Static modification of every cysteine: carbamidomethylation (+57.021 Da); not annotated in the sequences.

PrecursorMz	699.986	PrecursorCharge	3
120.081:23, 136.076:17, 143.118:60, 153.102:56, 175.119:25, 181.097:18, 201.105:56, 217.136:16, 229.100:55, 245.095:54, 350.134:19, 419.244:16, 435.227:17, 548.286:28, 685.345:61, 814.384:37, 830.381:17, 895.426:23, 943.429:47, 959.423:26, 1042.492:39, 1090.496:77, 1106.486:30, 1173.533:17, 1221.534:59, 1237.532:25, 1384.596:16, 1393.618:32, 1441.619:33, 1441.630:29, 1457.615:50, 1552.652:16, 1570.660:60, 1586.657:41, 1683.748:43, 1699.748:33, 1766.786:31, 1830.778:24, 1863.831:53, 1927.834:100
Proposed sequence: AVPM[Oxidation]IEGYMFEEHEMIR - 0.45 or AVPM[Oxidation]IEGYMFEEHEMLR - 0.45 or AVPMIEGYM[Oxidation]FEEHEMIR - 0.05
Matched peaks (best match):
- 175.119: y1
- 419.244: y3
- 548.286: y4
- 685.345: y5
- 814.384: y6
- 943.429: y7
- 1090.496: y8
- 1221.534: y9
- 1384.596: y10
- 1441.619: y11
- 1570.660: y12
- 1683.748: y13
- 1830.778: y14
- 1927.834: y15
- 1552.652: y12-H2O
- 1766.786: y14-CH4SO
- 1863.831: y15-CH4SO
- 153.102: b2-H2O
- 143.118: a2
- 245.095: int(PM[Oxidation])
- 350.134: int(EGY)
- 120.081: imm(F)
- 136.076: imm(Y)

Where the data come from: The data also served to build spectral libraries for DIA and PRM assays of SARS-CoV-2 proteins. The peptides result from digestion with trypsin. Data acquired on Orbitrap Fusion Lumos.